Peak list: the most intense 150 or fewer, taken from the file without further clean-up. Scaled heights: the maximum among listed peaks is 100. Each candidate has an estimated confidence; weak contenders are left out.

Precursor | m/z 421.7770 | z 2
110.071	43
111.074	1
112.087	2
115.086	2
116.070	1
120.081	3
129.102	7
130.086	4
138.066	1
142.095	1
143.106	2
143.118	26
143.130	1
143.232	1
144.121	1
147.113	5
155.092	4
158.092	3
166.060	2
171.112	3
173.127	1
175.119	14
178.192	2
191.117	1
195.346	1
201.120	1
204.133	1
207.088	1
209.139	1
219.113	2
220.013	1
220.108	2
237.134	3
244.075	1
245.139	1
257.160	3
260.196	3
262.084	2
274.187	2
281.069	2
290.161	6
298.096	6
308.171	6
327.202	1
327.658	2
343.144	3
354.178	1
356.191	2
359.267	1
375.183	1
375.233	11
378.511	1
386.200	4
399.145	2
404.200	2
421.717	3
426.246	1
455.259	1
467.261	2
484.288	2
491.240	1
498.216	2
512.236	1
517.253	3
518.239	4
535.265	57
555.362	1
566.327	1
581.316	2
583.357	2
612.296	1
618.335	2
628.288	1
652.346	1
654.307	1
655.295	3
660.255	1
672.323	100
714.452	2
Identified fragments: y1-H2O = 129.102, y1-NH3 = 130.086, y1 = 147.113, b2 = 257.160, y2 = 260.196, b3-NH3 = 354.178, y3 = 359.267, b4-NH3 = 467.261, b4 = 484.288, a5 = 555.362, b5-NH3 = 566.327, b5 = 583.357, y6 = 714.452
Assignment: KQNLVIK
Posterior probability: 90%
Formula: C38H71N11O10; Monoisotopic mass: 841.5385 Da; Precursor error: +1.1 ppm; Backbone bonds with an ion: 5 of 6; Measured neutral mass: 841.539 Da; Order not fixed by the main ion series: N3-L4

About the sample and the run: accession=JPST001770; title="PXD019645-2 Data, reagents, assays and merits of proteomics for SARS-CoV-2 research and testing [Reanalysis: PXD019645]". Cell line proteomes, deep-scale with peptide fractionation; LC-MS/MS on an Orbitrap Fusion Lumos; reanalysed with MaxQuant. Proteins were proteolysed with trypsin. The instrument in this experiment was Orbitrap Fusion Lumos.